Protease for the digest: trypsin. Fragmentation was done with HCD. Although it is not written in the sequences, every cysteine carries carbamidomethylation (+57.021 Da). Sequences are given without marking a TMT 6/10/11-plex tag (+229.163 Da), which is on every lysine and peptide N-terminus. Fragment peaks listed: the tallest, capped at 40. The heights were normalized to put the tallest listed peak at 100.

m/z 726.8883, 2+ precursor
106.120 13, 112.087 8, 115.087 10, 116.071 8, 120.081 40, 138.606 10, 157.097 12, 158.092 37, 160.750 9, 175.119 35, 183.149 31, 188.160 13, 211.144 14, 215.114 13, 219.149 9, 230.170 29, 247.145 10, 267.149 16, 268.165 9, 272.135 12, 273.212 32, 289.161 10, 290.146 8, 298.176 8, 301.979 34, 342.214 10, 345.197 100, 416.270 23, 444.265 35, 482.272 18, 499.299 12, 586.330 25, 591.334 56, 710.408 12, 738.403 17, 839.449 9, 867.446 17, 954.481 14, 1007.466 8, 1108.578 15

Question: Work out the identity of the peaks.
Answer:
- y1, 175.12
- y3, 289.16
- y5, 499.30
- y6, 586.33
- y10, 1108.58
- b1, 345.20
- b2, 444.27
- b3, 591.33
- b4, 738.40
- b5, 867.45
- b6, 954.48
- y1-NH3, 158.09
- y2-NH3, 215.11
- y3-NH3, 272.14
- y5-NH3, 482.27
- a2, 416.27
- a4, 710.41
- a5, 839.45
- int. PL-CO, 183.15
- int. PL, 211.14
- int. VF-CO, 219.15
- int. VF, 247.15
- int. PLG, 268.17
- int. SPL, 298.18
- immonium R-NH3, 112.09
- immonium F, 120.08
- tag ion, 230.17

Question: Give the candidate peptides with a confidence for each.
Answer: DVFFESPLGGR (almost certain)

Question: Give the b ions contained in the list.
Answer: b1, b2, b3, b4, b5 and b6.

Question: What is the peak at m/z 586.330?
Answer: The identity of the m/z 586.330 peak is y6: the last 6 residues (SPLGGR), charge 1+.

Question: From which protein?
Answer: Uncharacterized protein, isoform C (Dmel\CG14434, X2JAQ5), residues 76 to 86 (not unique: other genes encoding it, 1).